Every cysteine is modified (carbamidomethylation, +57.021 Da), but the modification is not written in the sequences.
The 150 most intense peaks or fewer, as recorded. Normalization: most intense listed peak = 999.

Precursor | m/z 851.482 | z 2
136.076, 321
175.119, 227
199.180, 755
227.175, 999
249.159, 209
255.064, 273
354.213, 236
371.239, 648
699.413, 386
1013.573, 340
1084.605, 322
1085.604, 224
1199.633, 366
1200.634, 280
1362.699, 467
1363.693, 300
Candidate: LLIYDASNLASGIPVR
Reliability: 99%
Modified residues: none
Molecular formula: C77H128N20O23
Bond coverage: 8 of 15
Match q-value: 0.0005
Residues the ladder does not order: S7-L9, A10-I13, P14-V15
Ions assigned:
ion	m/z
y1	175.119
y3	371.239
y7	699.413
y10	1013.573
y11	1084.605
y12	1199.633
y13	1362.699
b2	227.175
y3-NH3	354.213
a2	199.180
Imm-Y	136.076
y11 13C	1085.604
y12 13C	1200.634
y13 13C	1363.693

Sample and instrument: The sample was taken from Rattus norvegicus. Experimental condition: method: nanoLC-MS/MS, data-dependent acquisition, label-free. Enzyme used for proteolysis: trypsin.